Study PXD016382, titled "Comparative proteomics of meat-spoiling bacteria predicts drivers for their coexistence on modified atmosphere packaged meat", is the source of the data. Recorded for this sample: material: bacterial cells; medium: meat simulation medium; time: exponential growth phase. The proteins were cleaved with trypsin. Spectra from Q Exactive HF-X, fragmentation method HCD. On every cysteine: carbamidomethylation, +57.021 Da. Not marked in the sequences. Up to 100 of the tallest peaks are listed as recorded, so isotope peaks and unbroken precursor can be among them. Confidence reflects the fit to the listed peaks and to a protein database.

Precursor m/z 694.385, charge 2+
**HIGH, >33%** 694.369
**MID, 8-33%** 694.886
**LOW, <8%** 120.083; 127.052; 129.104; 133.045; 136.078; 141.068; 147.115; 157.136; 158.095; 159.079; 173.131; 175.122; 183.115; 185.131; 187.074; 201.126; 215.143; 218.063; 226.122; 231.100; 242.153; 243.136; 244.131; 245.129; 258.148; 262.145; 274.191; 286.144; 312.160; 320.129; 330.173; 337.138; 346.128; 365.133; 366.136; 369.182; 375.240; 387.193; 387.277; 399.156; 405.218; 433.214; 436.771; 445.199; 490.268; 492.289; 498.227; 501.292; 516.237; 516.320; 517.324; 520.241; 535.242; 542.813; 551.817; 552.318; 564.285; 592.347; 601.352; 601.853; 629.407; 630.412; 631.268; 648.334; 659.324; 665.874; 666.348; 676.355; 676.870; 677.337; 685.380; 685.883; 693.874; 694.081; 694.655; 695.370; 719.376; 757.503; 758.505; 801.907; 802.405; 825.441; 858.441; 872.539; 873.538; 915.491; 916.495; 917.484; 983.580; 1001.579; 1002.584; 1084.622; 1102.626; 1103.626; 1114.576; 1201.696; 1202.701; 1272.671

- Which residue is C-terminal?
  R, arginine.

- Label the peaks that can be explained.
  158.095 is y(1)-NH3, 159.079 is a(2), 173.131 is int(VT-CO), 175.122 is y(1), 183.115 is int(VT-H2O), 187.074 is b(2), 201.126 is int(VT), 215.143 is int(LE-CO), 231.100 is int(TE), 243.136 is int(LE), 244.131 is int(DK), 258.148 is a(3), 274.191 is y(2), 286.144 is b(3), 312.160 is int(EVT-H2O), 330.173 is int(EVT), 346.128 is int(TED), 369.182 is b(4)-H2O, 387.193 is b(4), 387.277 is y(3), 436.771 is y(7)^2, 445.199 is int(VTED), 492.289 is y(8)-H2O^2, 498.227 is b(5)-H2O, 501.292 is y(8)^2, 516.237 is b(5), 516.320 is y(4), 517.324 is y(4)+i, 542.813 is y(9)-H2O^2, 551.817 is y(9)^2, 552.318 is y(9)^2+i, 592.347 is y(10)-H2O^2, 601.352 is y(10)^2, 601.853 is y(10)^2+i, 629.407 is y(5), 630.412 is y(5)+i, 631.268 is b(6), 665.874 is y(11)^2, 685.380 is prec-H2O^2, 685.883 is prec-H2O^2+i, 757.503 is y(6), 758.505 is y(6)+i, 872.539 is y(7), 873.538 is y(7)+i, 1001.579 is y(8), 1002.584 is y(8)+i, 1084.622 is y(9)-H2O, 1102.626 is y(9), 1103.626 is y(9)+i, 1114.576 is b(10), 1201.696 is y(10), 1202.701 is y(10)+i

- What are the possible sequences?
  GEVTEDKLEIVR (99%)

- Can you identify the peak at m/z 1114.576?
  The signal at m/z 1114.576 is annotated b(10): the first 10 residues (GEVTEDKLEI), charge 1+.

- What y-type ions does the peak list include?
  y1, y2, y3, y4, y5, y6, y7, y8, y9, y10 and y11.

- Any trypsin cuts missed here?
  1; cleavage was missed after K7.